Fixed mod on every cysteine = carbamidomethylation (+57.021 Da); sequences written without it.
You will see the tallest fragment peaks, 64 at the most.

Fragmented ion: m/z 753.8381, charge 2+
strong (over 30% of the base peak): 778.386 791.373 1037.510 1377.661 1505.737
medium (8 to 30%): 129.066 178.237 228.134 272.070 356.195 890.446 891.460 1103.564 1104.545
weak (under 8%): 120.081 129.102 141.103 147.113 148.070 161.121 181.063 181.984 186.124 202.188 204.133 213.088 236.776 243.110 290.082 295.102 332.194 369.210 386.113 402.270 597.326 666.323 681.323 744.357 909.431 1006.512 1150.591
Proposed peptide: ECNPDLPWYQGK [0.99]
Modified residues: only the fixed ones
Monoisotopic mass: 1505.6609 Da
Mass error: +0.5 ppm
Matched intensity: 29%
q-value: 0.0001
Fragment assignments: 129.102 -> y1-H2O; 147.113 -> y1; 186.124 -> y2-H2O; 204.133 -> y2; 272.070 -> b2-H2O; 290.082 -> b2; 332.194 -> y3; 386.113 -> b3-H2O; 681.323 -> y5; 778.386 -> y6; 891.460 -> y7; 1006.512 -> y8; 1103.564 -> y9

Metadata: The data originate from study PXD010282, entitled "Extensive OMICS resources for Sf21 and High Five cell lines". Organisms in this study: Spodoptera frugiperda and Trichoplusia ni. Conditions of this sample: strain: High Five; material: cells; extract: tryptic peptides, high pH reversed-phase prefractionated; method: MaxQuant Andromeda peak list, HCD FTMS. Proteins were proteolysed with trypsin. Processing: isotope clusters collapsed and converted to charge 1; other peaks left as measured.